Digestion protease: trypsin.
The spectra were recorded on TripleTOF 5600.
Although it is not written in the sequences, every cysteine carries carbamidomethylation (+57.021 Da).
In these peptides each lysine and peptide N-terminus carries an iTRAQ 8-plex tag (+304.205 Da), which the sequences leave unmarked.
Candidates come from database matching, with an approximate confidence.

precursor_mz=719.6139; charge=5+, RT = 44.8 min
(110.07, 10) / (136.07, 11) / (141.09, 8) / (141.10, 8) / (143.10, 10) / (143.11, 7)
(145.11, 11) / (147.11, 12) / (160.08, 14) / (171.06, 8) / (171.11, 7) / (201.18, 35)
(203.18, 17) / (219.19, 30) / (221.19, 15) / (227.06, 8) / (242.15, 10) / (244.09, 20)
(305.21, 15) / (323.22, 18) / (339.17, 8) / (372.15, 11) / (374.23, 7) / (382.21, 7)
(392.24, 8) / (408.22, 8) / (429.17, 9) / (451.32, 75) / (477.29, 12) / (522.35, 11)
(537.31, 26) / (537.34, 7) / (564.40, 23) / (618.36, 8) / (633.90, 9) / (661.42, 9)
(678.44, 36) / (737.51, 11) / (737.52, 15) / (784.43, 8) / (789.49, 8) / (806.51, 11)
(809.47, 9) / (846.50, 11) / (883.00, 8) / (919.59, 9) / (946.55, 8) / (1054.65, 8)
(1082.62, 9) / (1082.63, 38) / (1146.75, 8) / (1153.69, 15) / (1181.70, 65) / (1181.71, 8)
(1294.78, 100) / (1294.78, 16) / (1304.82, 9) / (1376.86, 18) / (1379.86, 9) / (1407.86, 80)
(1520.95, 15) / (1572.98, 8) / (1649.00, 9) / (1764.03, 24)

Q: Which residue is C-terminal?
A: Lysine [K].

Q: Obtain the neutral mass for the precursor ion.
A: In daltons, 3593.033, from (m/z − 1.00728) × 5.

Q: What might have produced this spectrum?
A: KSEEVLLLQDQINEQGLEIQNLK, probability 99%

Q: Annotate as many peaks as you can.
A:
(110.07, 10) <n/a> / (136.07, 11) <n/a> / (141.09, 8) <n/a> / (141.10, 8) <n/a> / (143.10, 10) <n/a> / (143.11, 7) <n/a>
(145.11, 11) <n/a> / (147.11, 12) <n/a> / (160.08, 14) <n/a> / (171.06, 8) <n/a> / (171.11, 7) <n/a> / (201.18, 35) <n/a>
(203.18, 17) <n/a> / (219.19, 30) <n/a> / (221.19, 15) <n/a> / (227.06, 8) <n/a> / (242.15, 10) <n/a> / (244.09, 20) <QD internal>
(305.21, 15) <intact tag> / (323.22, 18) <n/a> / (339.17, 8) <n/a> / (372.15, 11) <QDQ internal> / (374.23, 7) <n/a> / (382.21, 7) <n/a>
(392.24, 8) <n/a> / (408.22, 8) <n/a> / (429.17, 9) <NEQG internal> / (451.32, 75) <y1+> / (477.29, 12) <b3++> / (522.35, 11) <n/a>
(537.31, 26) <n/a> / (537.34, 7) <n/a> / (564.40, 23) <y2+> / (618.36, 8) <n/a> / (633.90, 9) <n/a> / (661.42, 9) <y3-NH3+>
(678.44, 36) <y3+> / (737.51, 11) <n/a> / (737.52, 15) <b1+> / (784.43, 8) <n/a> / (789.49, 8) <n/a> / (806.51, 11) <y4+>
(809.47, 9) <n/a> / (846.50, 11) <n/a> / (883.00, 8) <n/a> / (919.59, 9) <y5+> / (946.55, 8) <b11++> / (1054.65, 8) <n/a>
(1082.62, 9) <n/a> / (1082.63, 38) <b4+> / (1146.75, 8) <n/a> / (1153.69, 15) <a5+> / (1181.70, 65) <b5+> / (1181.71, 8) <n/a>
(1294.78, 100) <n/a> / (1294.78, 16) <b6+> / (1304.82, 9) <n/a> / (1376.86, 18) <n/a> / (1379.86, 9) <n/a> / (1407.86, 80) <b7+>
(1520.95, 15) <b8+> / (1572.98, 8) <n/a> / (1649.00, 9) <b9+> / (1764.03, 24) <b10+>